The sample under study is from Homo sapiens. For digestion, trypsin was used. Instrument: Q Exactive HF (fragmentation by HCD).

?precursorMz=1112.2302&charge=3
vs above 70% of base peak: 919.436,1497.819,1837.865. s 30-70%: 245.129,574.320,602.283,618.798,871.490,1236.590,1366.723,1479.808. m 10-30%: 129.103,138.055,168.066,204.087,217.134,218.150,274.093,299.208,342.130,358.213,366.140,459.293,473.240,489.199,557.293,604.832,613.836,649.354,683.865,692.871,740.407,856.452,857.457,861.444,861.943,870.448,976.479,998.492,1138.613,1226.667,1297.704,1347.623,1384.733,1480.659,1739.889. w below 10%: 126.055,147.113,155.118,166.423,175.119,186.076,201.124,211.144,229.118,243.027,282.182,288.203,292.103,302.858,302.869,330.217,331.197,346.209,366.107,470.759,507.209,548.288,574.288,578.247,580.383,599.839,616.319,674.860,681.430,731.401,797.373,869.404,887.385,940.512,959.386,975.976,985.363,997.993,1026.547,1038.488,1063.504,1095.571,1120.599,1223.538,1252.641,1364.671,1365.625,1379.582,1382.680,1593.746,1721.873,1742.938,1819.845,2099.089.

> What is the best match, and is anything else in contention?
- KVAPLATTEDSLASIPFIDEPTS[+79.9663]PSIDLQAK (0.99)

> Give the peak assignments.
129.103  y1-H2O
147.113  y1
201.124  y2-NH3
211.144  b2-NH3
217.134  internal PF-CO
218.150  y2
229.118  internal ID
245.129  internal PF
282.182  b3-NH3
299.208  b3
342.130  internal DEP
346.209  y3
358.213  internal IPF
366.107  internal PTS[+79.9663]
459.293  y4
470.759  y9-H3PO4^2+
473.240  internal PFID
548.288  b11-H2O^2+
557.293  b11^2+
574.320  y5
580.383  b6
602.283  internal PFIDE
604.832  b12-H2O^2+
613.836  b12^2+
618.798  y11^2+
649.354  b13^2+
681.430  b7
683.865  b14-H2O^2+
692.871  b14^2+
740.407  b15-H2O^2+
797.373  y14^2+
870.448  y16-H3PO4^2+
871.490  y8
919.436  y16^2+
940.512  y9-H3PO4
975.976  y17^2+
976.479  y17^2+ isotope
1026.547  b10
1038.488  y9
1095.571  b11-H2O
1138.613  y11-H3PO4
1226.667  b12
1236.590  y11
1297.704  b13
1347.623  y12-H2O
1365.625  y12
1366.723  b14-H2O
1382.680  y13-H3PO4
1384.733  b14
1479.808  b15-H2O
1480.659  y13
1497.819  b15
1593.746  y14
1739.889  y16-H3PO4
1819.845  y16-H2O
1837.865  y16
2099.089  b20